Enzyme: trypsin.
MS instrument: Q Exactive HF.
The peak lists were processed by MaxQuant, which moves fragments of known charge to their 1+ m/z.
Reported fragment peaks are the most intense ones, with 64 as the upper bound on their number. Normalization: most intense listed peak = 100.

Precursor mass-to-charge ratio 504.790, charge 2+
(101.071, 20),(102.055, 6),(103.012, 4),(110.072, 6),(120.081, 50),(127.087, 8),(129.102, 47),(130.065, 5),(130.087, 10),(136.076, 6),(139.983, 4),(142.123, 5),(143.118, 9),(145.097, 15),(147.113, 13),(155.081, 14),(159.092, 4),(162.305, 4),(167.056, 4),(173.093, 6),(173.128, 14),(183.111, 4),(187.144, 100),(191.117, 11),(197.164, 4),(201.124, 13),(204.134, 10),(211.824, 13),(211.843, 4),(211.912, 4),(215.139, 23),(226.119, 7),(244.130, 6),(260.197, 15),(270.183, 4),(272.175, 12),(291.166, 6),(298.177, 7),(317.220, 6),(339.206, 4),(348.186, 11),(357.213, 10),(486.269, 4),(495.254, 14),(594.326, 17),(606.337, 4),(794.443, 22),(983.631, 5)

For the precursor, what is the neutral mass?
1007.565 Da, from (m/z − 1.00728) × 2.

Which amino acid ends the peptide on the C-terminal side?
Lysine (K)

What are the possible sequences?
TLTVVFGSGK (prob. 99%)

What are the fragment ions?
120.081 F immonium; 129.102 y1-18; 130.087 y1-17; 147.113 y1; 173.128 TV-28 internal; 183.111 TV-18 internal; 187.144 a2; 201.124 TV internal; 204.134 y2; 215.139 b2; 291.166 y3; 298.177 b3-18; 348.186 y4; 495.254 y5; 594.326 y6; 794.443 y8

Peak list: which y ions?
y1, y2, y3, y4, y5, y6 and y8.

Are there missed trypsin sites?
No site was missed.

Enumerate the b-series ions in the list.
b2.

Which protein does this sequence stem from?
Uncharacterized protein (H16_A2791, Q0K801), residues 4 to 13.